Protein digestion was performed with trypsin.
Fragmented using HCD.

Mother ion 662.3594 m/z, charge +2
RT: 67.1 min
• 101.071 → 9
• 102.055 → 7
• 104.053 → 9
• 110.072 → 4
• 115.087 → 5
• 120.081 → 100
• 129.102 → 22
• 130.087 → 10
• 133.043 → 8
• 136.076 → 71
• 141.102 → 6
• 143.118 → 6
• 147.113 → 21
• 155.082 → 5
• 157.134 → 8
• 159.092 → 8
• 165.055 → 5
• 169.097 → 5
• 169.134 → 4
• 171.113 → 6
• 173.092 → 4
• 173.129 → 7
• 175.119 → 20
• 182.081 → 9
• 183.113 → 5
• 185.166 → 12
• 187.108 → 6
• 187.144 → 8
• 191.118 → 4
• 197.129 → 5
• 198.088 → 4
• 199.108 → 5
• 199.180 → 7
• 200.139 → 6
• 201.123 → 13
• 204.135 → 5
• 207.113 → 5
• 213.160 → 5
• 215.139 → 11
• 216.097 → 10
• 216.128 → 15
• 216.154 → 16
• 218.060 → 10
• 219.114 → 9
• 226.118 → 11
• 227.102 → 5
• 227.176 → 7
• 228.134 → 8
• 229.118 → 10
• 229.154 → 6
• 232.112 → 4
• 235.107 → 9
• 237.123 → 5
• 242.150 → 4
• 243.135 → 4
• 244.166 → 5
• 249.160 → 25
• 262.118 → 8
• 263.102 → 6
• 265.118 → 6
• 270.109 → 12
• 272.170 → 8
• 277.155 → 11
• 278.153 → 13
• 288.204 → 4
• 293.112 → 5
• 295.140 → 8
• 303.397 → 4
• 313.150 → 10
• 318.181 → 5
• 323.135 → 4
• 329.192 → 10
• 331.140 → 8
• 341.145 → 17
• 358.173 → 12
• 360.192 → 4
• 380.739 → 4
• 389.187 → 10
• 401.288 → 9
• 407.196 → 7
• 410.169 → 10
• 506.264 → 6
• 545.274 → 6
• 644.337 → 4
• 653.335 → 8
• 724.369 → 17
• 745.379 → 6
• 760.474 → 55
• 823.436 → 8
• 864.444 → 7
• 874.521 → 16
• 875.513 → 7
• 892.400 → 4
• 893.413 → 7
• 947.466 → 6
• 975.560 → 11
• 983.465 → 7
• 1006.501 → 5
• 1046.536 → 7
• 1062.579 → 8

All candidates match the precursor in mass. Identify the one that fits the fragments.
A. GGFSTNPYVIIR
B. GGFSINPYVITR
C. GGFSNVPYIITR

Option A, GGFSTNPYVIIR. Matching the b and y ions to the spectrum gives 9 for A, 4 for B and 4 for C.

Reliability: 99%
Interpreted peaks:
y(1)	175.119
y(2)	288.204
y(3)	401.288
y(6)	760.474
y(6)^2	380.739
y(7)	874.521
y(8)	975.560
y(9)	1062.579
b(3)	262.118
b(4)-H2O	331.140
internal TNP-H2O	295.140
internal TNP	313.150
internal PYV	360.192
imm. F	120.081
imm. Y	136.076